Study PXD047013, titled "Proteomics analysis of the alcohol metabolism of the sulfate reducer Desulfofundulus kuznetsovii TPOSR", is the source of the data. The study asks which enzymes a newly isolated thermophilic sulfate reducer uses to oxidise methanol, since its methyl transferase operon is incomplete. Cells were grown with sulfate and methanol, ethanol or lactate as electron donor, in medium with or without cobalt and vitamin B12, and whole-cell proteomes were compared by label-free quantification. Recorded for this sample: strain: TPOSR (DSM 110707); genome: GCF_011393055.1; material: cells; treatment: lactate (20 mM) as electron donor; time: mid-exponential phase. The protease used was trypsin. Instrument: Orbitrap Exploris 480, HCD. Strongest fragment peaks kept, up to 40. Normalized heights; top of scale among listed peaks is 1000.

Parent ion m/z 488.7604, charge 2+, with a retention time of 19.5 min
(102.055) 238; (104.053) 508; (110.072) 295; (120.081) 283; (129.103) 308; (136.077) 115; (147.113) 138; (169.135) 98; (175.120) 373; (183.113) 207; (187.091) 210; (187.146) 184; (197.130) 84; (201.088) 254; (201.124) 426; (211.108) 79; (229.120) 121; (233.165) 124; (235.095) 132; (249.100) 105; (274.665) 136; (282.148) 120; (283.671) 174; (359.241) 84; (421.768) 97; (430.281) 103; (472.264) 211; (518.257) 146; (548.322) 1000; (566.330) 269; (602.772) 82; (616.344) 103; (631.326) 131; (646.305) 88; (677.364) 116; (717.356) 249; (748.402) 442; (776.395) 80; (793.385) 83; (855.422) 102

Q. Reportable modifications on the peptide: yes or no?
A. No modifications to list.

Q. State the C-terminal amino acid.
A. Residue: arginine (R).

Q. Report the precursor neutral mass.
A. Computed: 975.506 Da. Method: (m/z − 1.00728) × 2.

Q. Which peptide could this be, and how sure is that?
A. EVAEPYIR, probability 0.95

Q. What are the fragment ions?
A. a1 102.055 | immonium Y 136.077 | y1 175.120 | a2 201.124 | b2-H2O 211.108 | b2 229.120 | y4++ 274.665 | b3-H2O 282.148 | y4 548.322 | y5 677.364 | y6 748.402